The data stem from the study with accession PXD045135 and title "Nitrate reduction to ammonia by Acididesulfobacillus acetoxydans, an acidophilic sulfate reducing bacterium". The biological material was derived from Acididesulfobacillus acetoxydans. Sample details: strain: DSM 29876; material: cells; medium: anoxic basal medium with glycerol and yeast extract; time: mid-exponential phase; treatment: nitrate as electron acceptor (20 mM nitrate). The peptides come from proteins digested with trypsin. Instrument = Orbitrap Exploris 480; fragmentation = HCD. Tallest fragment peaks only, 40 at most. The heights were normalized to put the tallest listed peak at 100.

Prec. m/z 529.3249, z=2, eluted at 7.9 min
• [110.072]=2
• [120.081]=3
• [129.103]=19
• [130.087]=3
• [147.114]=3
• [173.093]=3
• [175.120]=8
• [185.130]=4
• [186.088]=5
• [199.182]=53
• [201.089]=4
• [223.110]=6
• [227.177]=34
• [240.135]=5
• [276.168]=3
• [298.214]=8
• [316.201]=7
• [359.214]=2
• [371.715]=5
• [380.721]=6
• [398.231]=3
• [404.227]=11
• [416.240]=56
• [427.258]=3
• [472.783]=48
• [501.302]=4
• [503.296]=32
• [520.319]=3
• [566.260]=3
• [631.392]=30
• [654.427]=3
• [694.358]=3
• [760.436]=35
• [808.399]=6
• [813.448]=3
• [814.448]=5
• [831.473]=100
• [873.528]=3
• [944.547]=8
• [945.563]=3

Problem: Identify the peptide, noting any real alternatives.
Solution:
  LLAEKVQTR, probability 0.99

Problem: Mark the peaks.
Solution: 175.12 is y1 | 276.17 is y2 | 404.23 is y3 | 503.30 is y4 | 631.39 is y5 | 316.20 is y5²⁺ | 760.44 is y6 | 380.72 is y6²⁺ | 831.47 is y7 | 416.24 is y7²⁺ | 472.78 is y8²⁺ | 227.18 is b2 | 298.21 is b3 | 427.26 is b4 | 654.43 is b6 | 371.72 is y6-H2O²⁺ | 814.45 is y7-NH3 | 199.18 is a2 | 520.32 is precursor-H2O²⁺ | 173.09 is internal AE-CO | 185.13 is internal LA | 201.09 is internal AE

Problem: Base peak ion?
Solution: m/z 831.473 is due to y7, that is, the last 7 residues (AEKVQTR), charge 1+.

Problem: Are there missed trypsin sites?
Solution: Missed cleavage count: 1; located after K5.

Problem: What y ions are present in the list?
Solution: y1, y2, y3, y4, y5, y6, y7 and y8.

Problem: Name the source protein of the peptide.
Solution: Pyridoxal phosphate homeostasis protein (DEACI_0174, A0A8S0VYB7), residues 180 to 188.